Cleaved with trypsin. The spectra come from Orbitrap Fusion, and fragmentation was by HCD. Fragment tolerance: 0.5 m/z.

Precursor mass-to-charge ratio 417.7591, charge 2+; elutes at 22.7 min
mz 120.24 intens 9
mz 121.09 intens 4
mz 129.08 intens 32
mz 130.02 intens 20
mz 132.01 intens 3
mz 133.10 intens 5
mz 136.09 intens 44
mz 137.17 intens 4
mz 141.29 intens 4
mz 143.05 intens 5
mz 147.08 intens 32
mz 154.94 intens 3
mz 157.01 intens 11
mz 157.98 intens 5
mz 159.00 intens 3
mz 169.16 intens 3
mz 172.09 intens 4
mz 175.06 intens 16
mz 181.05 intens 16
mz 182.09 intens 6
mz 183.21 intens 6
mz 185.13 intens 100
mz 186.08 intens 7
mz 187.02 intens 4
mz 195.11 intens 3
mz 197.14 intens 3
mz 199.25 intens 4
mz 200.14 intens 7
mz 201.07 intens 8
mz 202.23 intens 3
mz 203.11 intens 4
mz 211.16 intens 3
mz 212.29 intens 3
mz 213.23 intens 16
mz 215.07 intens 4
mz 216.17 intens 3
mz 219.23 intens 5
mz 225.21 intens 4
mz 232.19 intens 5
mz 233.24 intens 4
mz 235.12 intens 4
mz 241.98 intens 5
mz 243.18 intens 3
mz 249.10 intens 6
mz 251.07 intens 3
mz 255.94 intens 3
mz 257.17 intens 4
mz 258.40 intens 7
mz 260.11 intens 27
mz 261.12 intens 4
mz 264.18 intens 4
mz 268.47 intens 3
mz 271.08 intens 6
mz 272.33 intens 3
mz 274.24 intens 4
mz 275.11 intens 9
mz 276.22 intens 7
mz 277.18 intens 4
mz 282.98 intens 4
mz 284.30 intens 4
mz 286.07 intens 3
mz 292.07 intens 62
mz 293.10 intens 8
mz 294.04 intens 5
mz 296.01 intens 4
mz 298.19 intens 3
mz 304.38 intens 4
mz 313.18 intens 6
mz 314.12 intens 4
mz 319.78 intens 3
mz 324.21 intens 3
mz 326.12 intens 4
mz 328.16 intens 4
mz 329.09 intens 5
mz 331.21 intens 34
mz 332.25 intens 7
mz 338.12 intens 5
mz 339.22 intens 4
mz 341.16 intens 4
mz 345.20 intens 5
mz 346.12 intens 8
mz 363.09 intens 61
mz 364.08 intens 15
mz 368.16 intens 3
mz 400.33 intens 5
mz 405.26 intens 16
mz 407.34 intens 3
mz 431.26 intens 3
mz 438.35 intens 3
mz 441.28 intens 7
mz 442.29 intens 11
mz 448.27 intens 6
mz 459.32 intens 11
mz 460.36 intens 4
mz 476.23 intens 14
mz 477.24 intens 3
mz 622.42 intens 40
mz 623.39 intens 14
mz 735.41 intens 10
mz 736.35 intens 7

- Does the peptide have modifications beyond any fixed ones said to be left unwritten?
  The answer is no.

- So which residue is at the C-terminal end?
  Lysine (K).

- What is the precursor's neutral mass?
  Taking the proton mass 1.00728 off the m/z and then multiplying by 2 gives 833.504 Da.

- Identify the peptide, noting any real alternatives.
    VIYQALK, near certain

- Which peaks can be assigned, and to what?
  129.08 y1-H2O, 136.09 imm Y, 147.08 y1, 185.13 a2, 195.11 b2-H2O, 213.23 b2, 260.11 y2, 313.18 y3-H2O, 331.21 y3, 442.29 y4-NH3, 459.32 y4, 460.36 y4 13C, 476.23 a4, 622.42 y5, 623.39 y5 13C, 735.41 y6

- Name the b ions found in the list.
  b2.

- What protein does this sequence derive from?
  Phospholipid-transporting ATPase (ATP8B3, A0A8D1JCE4), residues 1137 to 1143.

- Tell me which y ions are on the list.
  y1, y2, y3, y4, y5 and y6.